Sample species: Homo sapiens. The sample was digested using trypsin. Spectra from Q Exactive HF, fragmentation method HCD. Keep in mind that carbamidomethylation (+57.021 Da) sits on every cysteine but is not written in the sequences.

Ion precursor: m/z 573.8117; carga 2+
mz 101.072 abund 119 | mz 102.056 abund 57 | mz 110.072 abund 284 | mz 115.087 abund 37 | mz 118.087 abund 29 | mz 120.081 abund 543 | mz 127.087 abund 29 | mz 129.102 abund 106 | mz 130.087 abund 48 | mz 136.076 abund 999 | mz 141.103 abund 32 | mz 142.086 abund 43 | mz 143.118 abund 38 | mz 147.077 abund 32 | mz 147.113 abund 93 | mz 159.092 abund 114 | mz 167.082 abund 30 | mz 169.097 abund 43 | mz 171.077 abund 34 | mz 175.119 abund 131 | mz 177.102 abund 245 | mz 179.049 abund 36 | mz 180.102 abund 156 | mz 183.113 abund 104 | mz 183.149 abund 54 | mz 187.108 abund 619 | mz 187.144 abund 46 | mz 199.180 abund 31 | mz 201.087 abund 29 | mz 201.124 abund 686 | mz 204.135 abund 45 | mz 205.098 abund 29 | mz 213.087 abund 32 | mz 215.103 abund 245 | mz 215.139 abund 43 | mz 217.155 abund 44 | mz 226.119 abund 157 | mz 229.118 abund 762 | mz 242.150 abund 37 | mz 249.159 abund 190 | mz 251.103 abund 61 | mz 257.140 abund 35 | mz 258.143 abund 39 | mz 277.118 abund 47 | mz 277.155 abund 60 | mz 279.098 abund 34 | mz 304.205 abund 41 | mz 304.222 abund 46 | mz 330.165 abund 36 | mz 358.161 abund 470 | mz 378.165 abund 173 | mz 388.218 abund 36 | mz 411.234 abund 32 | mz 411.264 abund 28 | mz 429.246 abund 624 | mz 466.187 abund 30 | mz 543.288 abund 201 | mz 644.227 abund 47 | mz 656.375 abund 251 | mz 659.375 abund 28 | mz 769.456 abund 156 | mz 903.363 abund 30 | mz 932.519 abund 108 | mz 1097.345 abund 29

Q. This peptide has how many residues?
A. Residue count: 10.

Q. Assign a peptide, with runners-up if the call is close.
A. DVYLINPQGK
Conf.: 99%

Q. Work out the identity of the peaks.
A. 136.08 Imm-Y | 429.25 y4 | 187.11 a2 | 656.38 y6 | 215.10 b2 | 543.29 y5 | 378.17 b3 | 769.46 y7 | 101.07 Imm-Q | 932.52 y8 | 129.10 y1-H2O | 147.11 y1 | 130.09 y1-NH3 | 204.14 y2 | 411.23 y4-H2O

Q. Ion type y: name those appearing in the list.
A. y1, y2, y4, y5, y6, y7 and y8.

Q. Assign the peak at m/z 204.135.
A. Identity of m/z 204.135: y2 - the last 2 residues (GK), charge 1+.

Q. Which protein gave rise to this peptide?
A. Methyl-CpG-binding protein 2 (MECP2, P51608), residues 121 to 130.